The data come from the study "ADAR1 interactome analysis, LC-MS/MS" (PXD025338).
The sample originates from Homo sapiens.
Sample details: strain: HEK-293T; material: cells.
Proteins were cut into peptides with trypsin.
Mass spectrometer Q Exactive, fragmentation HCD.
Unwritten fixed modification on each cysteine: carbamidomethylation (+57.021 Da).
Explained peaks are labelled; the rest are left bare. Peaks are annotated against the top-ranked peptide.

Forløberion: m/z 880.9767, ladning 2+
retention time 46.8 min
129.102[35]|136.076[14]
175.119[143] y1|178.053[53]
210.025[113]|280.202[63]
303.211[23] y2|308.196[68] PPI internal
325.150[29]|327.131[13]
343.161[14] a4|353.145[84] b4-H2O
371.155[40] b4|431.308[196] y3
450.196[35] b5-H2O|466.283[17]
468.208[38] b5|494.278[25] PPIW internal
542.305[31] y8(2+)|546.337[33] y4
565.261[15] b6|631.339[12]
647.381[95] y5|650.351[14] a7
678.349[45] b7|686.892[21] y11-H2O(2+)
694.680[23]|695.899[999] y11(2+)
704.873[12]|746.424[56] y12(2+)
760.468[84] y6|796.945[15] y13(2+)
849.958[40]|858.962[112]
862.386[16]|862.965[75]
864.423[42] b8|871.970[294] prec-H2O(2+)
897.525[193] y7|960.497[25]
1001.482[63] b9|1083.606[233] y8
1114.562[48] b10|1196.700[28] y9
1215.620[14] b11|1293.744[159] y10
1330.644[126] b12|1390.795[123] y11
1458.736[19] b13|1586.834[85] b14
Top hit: (-17.03)-QGTTPPIWHLTDKKR
Confidence: 0.99
Modifications: cyclisation to pyroglutamate on the N-terminus
Formula: C80H125N23O22
Precursor error: +1.1 ppm
Explained intensity: 84%
Backbone bonds with an ion: 13 of 14
Protein's organism: Homo sapiens
Order not shown by the fragments: Q1-G2